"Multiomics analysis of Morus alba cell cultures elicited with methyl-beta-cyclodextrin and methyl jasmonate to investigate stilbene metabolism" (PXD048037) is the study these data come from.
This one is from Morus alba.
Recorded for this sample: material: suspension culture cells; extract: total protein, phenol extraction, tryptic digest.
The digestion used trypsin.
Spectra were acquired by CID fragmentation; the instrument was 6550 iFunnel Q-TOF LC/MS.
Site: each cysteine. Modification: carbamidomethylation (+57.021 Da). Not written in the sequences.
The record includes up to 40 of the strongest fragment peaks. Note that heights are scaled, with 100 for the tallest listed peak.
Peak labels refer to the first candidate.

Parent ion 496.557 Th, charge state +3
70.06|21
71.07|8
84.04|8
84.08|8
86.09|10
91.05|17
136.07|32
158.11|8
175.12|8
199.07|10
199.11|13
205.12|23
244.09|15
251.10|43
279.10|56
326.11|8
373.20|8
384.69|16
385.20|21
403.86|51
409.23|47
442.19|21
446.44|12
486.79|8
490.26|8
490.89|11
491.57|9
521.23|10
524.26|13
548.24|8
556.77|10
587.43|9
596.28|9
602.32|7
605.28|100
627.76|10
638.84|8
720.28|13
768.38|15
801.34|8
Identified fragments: [(70.06, "imm. P"), (84.04, "imm. E-H2O"), (136.07, "imm. Y"), (175.12, "y1"), (199.11, "internal PT"), (205.12, "y3++"), (251.10, "a2"), (279.10, "b2"), (384.69, "y6++"), (403.86, "y10+++"), (409.23, "y3"), (524.26, "y4"), (548.24, "y9-NH3++"), (556.77, "y9++"), (596.28, "y10-H2O++"), (605.28, "y10++"), (720.28, "b6"), (768.38, "y6")]
Call: YDPTNEPFDPHR
Estimated probability: 99%
Other possibilities: none in contention
Precursor neutral mass: 1486.649 Da